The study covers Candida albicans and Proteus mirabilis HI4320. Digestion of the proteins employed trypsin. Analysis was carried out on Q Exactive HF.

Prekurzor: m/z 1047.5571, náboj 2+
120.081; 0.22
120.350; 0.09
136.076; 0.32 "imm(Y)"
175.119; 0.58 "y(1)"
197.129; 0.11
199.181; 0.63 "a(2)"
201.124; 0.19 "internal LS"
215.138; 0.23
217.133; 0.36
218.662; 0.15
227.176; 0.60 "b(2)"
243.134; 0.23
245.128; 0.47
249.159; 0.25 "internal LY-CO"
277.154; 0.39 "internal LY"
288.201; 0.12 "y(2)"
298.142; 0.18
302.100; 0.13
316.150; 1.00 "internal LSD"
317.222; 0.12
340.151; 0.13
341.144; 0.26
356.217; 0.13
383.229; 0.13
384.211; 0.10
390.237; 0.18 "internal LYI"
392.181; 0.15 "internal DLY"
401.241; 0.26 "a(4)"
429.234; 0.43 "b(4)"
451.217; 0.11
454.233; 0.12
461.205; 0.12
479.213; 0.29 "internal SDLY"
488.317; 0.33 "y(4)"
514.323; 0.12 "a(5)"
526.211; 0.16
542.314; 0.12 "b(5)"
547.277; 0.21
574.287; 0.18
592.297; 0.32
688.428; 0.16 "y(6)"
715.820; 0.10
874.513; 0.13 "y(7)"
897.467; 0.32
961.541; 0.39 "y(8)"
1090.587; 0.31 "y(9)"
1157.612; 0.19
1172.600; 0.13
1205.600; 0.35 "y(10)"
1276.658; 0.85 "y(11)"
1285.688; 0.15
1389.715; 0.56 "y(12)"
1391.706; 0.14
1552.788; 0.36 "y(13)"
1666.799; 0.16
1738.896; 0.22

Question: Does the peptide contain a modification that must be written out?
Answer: No modifications to list.

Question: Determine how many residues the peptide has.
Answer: It contains 18 residues.

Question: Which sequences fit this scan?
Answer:
  ILSDLYIADESWSISLLR, 0.99

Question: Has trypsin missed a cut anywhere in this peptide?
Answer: There are none.

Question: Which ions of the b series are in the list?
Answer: b2, b4 and b5.